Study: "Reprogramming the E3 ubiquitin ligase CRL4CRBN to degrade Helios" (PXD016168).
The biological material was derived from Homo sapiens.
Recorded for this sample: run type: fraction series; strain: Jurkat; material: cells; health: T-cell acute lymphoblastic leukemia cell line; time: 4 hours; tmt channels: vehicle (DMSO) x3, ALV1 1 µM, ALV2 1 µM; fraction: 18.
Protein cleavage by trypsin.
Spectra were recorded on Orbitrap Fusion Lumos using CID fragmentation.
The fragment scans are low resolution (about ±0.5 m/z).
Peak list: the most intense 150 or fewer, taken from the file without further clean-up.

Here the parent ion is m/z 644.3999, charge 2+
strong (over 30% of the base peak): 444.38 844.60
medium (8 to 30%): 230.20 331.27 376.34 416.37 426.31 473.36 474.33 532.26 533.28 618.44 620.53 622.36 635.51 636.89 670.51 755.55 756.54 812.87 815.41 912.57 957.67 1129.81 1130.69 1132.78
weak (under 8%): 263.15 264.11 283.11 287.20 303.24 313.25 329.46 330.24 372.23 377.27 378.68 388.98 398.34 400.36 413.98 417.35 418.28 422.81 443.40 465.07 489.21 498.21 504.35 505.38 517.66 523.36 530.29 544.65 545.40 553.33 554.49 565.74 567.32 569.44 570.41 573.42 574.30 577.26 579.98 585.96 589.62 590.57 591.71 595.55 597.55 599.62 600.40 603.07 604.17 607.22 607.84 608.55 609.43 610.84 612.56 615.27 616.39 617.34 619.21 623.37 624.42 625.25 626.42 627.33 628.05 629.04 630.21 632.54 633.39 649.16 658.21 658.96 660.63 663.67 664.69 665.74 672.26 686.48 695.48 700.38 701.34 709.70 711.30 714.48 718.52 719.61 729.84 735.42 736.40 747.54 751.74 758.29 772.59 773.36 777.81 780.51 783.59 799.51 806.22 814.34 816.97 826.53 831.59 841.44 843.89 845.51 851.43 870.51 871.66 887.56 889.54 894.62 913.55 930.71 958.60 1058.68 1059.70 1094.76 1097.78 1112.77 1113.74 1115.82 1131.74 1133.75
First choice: [+229.1629]-TIPELEK[+229.1629]
Confidence: 0.99
Other candidates: none found
Chemical formula: C53[13C]8H104N10[15N]2O17 | Theoretical neutral mass: 1286.7851 Da | Share of listed intensity explained: 44% | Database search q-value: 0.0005 | Protein's organism: Homo sapiens | Order not shown by the fragments: none
Assigned peaks: a1 (303.24) | b1 (331.27) | y1 (376.34) | y1 13C (377.27) | a2 (416.37) | b2-H2O (426.31) | b2 (444.38) | y2 (505.38) | b3-H2O (523.36) | y3 (618.44) | parent-H2O(2+) (635.51) | b4 (670.51) | y4 (747.54) | a5 (755.55) | b5 (783.59) | y5 (844.60) | y5 13C (845.51) | b6 (912.57) | b6 13C (913.55) | y6 (957.67) | y6 13C (958.60)